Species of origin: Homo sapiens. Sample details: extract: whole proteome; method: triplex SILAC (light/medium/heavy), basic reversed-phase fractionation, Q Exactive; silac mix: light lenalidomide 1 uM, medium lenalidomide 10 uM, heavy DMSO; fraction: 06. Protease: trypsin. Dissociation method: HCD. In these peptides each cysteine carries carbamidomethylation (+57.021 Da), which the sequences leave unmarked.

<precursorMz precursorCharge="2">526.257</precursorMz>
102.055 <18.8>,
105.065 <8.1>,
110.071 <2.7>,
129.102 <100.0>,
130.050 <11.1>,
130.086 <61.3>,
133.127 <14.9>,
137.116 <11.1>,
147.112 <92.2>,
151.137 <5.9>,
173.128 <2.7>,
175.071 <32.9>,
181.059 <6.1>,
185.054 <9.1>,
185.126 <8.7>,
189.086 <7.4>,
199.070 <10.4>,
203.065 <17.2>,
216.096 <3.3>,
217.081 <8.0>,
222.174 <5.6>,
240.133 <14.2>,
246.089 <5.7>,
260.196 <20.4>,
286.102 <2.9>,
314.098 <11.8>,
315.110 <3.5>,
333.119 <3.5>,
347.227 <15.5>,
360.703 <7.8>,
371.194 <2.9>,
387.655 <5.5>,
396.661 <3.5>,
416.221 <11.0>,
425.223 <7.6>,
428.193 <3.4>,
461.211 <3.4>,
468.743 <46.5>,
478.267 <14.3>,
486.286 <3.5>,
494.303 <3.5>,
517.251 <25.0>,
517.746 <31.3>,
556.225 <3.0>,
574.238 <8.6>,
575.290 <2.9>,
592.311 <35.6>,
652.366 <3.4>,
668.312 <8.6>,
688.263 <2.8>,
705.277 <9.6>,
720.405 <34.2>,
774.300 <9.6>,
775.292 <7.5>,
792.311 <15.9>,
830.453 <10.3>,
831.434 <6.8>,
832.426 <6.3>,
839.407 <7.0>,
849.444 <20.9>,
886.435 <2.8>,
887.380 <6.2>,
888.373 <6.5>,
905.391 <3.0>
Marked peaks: y1 at 147.112 | y2 at 260.196 | y3 at 347.227 | y4 at 478.267 | y5 at 592.311 | y6 at 720.405 | y6^2 at 360.703 | y7 at 849.444 | y7^2 at 425.223 | y8^2 at 468.743 | b2 at 203.065 | b5 at 574.238 | b6 at 705.277 | b7 at 792.311 | b7^2 at 396.661 | b8 at 905.391 | y1-H2O at 129.102 | y1-NH3 at 130.086 | y5-NH3 at 575.290 | y7-H2O at 831.434 | y7-NH3 at 832.426 | y7-H2O^2 at 416.221 | b2-H2O at 185.054 | b3-H2O at 314.098 | b6-NH3 at 688.263 | b7-H2O at 774.300 | b7-NH3 at 775.292 | b7-H2O^2 at 387.655 | b8-H2O at 887.380 | b8-NH3 at 888.373 | a2 at 175.071 | precursor-H2O^2 at 517.251 | precursor-NH3^2 at 517.746 | int(SE-CO) at 189.086 | int(SE-H2O) at 199.070 | int(SE) at 217.081 | int(NM) at 246.089 | int(NMS-H2O) at 315.110 | int(NMS) at 333.119 | immonium E at 102.055
Top hit: DSEKNMSIK (firm)
Modified residues: none
Elemental formula: C42H74N12O17S
Theoretical neutral mass: 1050.5016 Da
Protein: 26S proteasome regulatory subunit 8 (PSMC5, P62195)
Residues: 394-402
Observed mass: 1050.499 Da
Residues the ladder does not order: none